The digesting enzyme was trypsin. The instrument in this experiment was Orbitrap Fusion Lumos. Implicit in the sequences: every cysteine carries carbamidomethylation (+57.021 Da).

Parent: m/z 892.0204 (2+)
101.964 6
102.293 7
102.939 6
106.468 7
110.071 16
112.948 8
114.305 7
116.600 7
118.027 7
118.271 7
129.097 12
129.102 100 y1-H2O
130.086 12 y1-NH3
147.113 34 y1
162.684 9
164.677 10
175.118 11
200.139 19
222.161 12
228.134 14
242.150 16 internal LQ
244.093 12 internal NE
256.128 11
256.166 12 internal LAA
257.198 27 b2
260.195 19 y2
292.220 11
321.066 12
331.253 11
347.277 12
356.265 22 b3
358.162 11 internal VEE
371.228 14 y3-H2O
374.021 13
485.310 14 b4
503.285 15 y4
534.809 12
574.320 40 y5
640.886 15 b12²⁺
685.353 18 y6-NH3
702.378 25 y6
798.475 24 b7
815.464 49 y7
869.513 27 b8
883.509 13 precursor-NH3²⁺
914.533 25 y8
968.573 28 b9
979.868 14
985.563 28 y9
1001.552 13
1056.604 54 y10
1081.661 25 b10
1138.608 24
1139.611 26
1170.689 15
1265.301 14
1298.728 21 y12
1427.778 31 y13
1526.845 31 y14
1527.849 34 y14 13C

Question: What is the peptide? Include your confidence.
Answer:
1) KKVEELAAVLQANEIK, 0.99